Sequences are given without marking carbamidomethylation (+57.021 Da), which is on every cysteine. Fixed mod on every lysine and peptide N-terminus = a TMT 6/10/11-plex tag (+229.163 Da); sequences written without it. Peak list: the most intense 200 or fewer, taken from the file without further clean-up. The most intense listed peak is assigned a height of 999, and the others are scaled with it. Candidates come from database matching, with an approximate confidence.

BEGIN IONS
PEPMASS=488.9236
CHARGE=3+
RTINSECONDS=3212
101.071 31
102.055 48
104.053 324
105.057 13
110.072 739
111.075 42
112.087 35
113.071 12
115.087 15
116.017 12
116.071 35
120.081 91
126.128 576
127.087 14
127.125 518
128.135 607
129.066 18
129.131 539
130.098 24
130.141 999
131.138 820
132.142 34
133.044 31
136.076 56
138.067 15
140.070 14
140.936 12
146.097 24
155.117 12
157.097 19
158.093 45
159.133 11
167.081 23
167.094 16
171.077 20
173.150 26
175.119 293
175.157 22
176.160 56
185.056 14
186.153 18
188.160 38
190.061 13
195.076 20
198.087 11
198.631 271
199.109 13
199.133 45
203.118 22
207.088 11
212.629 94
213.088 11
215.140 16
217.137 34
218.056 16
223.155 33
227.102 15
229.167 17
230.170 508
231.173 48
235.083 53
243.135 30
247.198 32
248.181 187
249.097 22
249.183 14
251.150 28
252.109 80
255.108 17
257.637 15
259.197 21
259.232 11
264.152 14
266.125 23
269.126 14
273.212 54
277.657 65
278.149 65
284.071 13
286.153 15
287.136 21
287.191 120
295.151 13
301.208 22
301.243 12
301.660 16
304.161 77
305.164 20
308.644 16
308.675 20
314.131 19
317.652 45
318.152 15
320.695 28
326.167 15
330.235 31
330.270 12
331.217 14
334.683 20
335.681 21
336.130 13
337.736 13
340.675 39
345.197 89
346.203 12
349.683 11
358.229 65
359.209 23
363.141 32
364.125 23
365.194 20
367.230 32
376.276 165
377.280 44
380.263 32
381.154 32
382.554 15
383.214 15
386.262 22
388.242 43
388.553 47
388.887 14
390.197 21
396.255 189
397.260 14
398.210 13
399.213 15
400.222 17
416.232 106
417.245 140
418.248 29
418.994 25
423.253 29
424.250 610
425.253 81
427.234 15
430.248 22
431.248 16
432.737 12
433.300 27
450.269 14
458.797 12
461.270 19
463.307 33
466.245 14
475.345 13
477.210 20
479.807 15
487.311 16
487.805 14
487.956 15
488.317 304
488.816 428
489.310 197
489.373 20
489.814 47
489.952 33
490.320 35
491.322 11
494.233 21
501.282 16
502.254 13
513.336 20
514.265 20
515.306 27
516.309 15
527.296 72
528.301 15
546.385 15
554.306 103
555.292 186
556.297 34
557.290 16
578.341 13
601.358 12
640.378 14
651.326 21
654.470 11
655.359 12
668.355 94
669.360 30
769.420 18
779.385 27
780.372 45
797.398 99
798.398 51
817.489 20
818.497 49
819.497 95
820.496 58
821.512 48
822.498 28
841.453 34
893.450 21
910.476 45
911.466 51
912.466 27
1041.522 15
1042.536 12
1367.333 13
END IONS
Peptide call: GHMLENHIER - very strong, 99%
Mods: only the fixed ones
Share of listed intensity explained: 65%
Bonds covered: 9 of 9
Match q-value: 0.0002
Protein: Inter-alpha-trypsin inhibitor heavy chain H1 (ITIH1, A0A8I3Q1V1)
Location: 554-563
Neutral mass: 1463.749 Da
Assignments: imm(E) 102.055 | imm(M) 104.053 | imm(M) iso1 105.057 | imm(H) 110.072 | imm(H) iso1 111.075 | imm(R-NH3) 112.087 | tag reporter 126.128 | tag reporter 127.125 | tag reporter 128.135 | tag reporter 129.131 | tag reporter 130.141 | tag reporter 131.138 | tag reporter iso1 132.142 | y1-NH3 158.093 | y1 175.119 | b2²⁺ 212.629 | LE-CO internal 215.140 | HI-CO internal 223.155 | tag ion 230.170 | tag ion iso1 231.173 | LE internal 243.135 | HI internal 251.150 | NH internal 252.109 | a1 259.197 | y4²⁺ 277.657 | b3²⁺ 278.149 | y2-H2O 286.153 | y2-NH3 287.136 | b1 287.191 | y2 304.161 | y2 iso1 305.164 | y5-NH3²⁺ 326.167 | y5²⁺ 334.683 | ENH-H2O internal 363.141 | NHI internal 365.194 | ENH internal 381.154 | y6-H2O²⁺ 390.197 | a2 396.255 | a2 iso1 397.260 | b5²⁺ 399.213 | y3-NH3 400.222 | y3 417.245 | y3 iso1 418.248 | b2 424.250 | b2 iso1 425.253 | a3 527.296 | a3 iso1 528.301 | y4 554.306 | b3 555.292 | b3 iso1 556.297 | y5-NH3 651.326 | y5 668.355 | y5 iso1 669.360 | y6-H2O 779.385 | y6-NH3 780.372 | y6 797.398 | y6 iso1 798.398 | b6-H2O 893.450 | y7 910.476 | b6 911.466 | b6 iso1 912.466 | y8 1041.522

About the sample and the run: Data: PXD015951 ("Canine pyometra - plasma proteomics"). The sample was sourced from Canis lupus familiaris. Recorded for this sample: material: blood plasma. Enzymatic digestion was performed using trypsin. The spectra were recorded on Q Exactive Plus.